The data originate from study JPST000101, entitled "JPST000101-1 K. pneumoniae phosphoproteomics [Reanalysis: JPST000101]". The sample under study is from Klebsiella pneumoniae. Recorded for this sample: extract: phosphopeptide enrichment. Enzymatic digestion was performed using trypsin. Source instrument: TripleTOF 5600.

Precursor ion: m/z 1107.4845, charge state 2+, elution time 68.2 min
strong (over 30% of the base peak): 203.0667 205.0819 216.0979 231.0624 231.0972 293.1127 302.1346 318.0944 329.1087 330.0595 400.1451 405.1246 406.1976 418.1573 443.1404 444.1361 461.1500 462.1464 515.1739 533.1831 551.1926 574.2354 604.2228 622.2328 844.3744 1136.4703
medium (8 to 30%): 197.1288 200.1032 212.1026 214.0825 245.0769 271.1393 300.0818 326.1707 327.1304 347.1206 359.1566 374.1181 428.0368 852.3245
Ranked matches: {"AAQSDEELYEIITEAGSSDDA": 0.90}
Intensity explained: 52%
Backbone bonds with an ion: 7 of 20
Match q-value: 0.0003
From protein: Nitrogen regulatory protein (ptsN, A6TEM3)
Residues: 142-162
Taxon: Klebsiella pneumoniae
Neutral mass: 2212.954 Da
Stretches of unproven order: A1-Q3, S4-L8, Y9-E10, T13-E14, G16-D19, D20-A21
Annotation:
205.0819  y2
551.1926  y6
622.2328  y7
852.3245  y9
271.1393  b3
844.3744  b8
1136.4703  b10
533.1831  y6-H2O
604.2228  y7-H2O
216.0979  int. AGS
300.0818  int. SDD-H2O
302.1346  int. TEA
318.0944  int. SDD
347.1206  int. GSSD
359.1566  int. TEAG
374.1181  int. DEE
405.1246  int. SSDD
406.1976  int. ELY
461.1500  int. SDEE